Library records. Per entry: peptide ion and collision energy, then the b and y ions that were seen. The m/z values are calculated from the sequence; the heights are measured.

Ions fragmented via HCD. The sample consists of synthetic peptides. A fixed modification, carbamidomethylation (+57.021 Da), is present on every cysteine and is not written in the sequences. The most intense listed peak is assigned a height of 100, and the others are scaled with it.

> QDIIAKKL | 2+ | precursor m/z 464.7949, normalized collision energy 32
800.52; 13% <y7> / 797.49; 3% <b7> / 685.50; 22% <y6> / 572.41; 61% <y5> / 470.26; 4% <b4>
459.33; 82% <y4> / 400.77; 4% <y7++> / 399.25; 25% <b7++> / 388.29; 38% <y3> / 357.18; 28% <b3>
343.25; 9% <y6++> / 286.71; 9% <y5++> / 260.20; 100% <y2> / 244.09; 53% <b2> / 132.10; 26% <y1>

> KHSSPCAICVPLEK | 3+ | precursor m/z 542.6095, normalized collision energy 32
1041.46; 1% <b9> / 929.51; 8% <y8> / 881.43; 6% <b8> / 858.48; 14% <y7> / 768.35; 33% <b7>
745.39; 52% <y6> / 740.36; 4% <b13++> / 697.31; 6% <b6> / 593.80; 4% <y10++> / 585.36; 19% <y5>
570.77; 1% <b10++> / 537.28; 1% <b5> / 521.23; 4% <b9++> / 486.29; 100% <y4> / 441.22; 6% <b8++>
440.23; 6% <b4> / 429.74; 4% <y7++> / 389.24; 5% <y3> / 384.68; 25% <b7++> / 373.20; 6% <y6++>
353.19; 2% <b3> / 349.16; 12% <b6++> / 276.16; 12% <y2> / 269.14; 2% <b5++> / 266.16; 5% <b2>
243.65; 2% <y4++> / 147.11; 5% <y1>

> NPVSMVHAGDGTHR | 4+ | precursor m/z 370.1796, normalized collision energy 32
949.46; 4% <y9> / 850.39; 20% <y8> / 713.33; 81% <y7> / 642.30; 70% <y6> / 585.27; 29% <y5>
584.27; 22% <y11++> / 540.75; 11% <y10++> / 475.23; 27% <y9++> / 470.25; 55% <y4> / 425.70; 100% <y8++>
413.23; 10% <y3> / 389.85; 7% <y11+++> / 360.84; 12% <y10+++> / 357.17; 35% <y7++> / 321.65; 21% <y6++>
317.16; 21% <y9+++> / 312.18; 59% <y2> / 293.14; 6% <y5++> / 284.14; 37% <y8+++> / 235.63; 34% <y4++>
212.10; 5% <b2> / 207.12; 14% <y3++> / 175.12; 48% <y1> / 156.59; 20% <y2++>

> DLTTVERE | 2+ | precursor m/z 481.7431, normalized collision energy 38
734.37; 100% <y6> / 633.32; 73% <y5> / 532.27; 60% <y4> / 433.20; 36% <y3> / 431.21; 2% <b4>
330.17; 7% <b3> / 304.16; 30% <y2> / 266.64; 1% <y4++> / 229.12; 37% <b2> / 148.06; 4% <y1>

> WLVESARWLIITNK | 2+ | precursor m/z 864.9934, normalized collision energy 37
1582.87; 17% <b13> / 1542.90; 27% <y13> / 1429.82; 51% <y12> / 1367.78; 24% <b11> / 1330.75; 44% <y11>
1254.70; 90% <b10> / 1141.62; 76% <b9> / 1028.53; 25% <b8> / 842.45; 49% <b7> / 514.77; 17% <b8++>
475.29; 29% <y4> / 362.20; 83% <y3> / 300.17; 100% <b2> / 261.16; 73% <y2> / 147.11; 73% <y1>

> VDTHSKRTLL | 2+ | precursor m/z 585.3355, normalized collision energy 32
1070.60; 8% <y9> / 955.57; 15% <y8> / 854.52; 20% <y7> / 824.44; 3% <b7> / 717.46; 91% <y6>
630.43; 19% <y5> / 540.24; 6% <b5> / 535.80; 45% <y9++> / 519.79; 33% <b9++> / 502.33; 10% <y4>
478.29; 100% <y8++> / 463.25; 5% <b8++> / 453.21; 7% <b4> / 427.76; 45% <y7++> / 316.15; 3% <b3>
245.19; 2% <y2> / 215.10; 15% <b2> / 132.10; 2% <y1>

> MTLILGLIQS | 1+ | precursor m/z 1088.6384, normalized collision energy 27
983.60; 4% <b9> / 856.55; 2% <y8> / 855.54; 28% <b8> / 743.47; 3% <y7> / 742.45; 100% <b7>
630.38; 17% <y6> / 629.37; 92% <b6> / 572.35; 20% <b5> / 517.30; 5% <y5> / 460.28; 2% <y4>
459.26; 41% <b4> / 347.19; 7% <y3> / 346.18; 25% <b3> / 234.11; 18% <y2> / 233.10; 2% <b2>

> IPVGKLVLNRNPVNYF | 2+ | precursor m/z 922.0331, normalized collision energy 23
1533.85; 6% <y13> / 1400.87; 5% <b13> / 1348.74; 14% <y11> / 1235.65; 12% <y10> / 1204.75; 21% <b11>
1136.58; 16% <y9> / 1090.71; 10% <b10> / 1023.50; 16% <y8> / 909.46; 6% <y7> / 865.49; 31% <y15++>
839.49; 100% <b15++> / 820.57; 13% <b8> / 816.96; 4% <y14++> / 767.43; 12% <y13++> / 757.96; 71% <b14++>
753.36; 9% <y6> / 707.48; 15% <b7> / 700.94; 49% <b13++> / 651.41; 4% <b12++> / 639.31; 23% <y5>
608.41; 12% <b6> / 602.88; 3% <b11++> / 495.33; 13% <b5> / 443.19; 4% <y3> / 367.23; 2% <b4>
329.15; 5% <y2> / 310.21; 3% <b3> / 211.14; 7% <b2>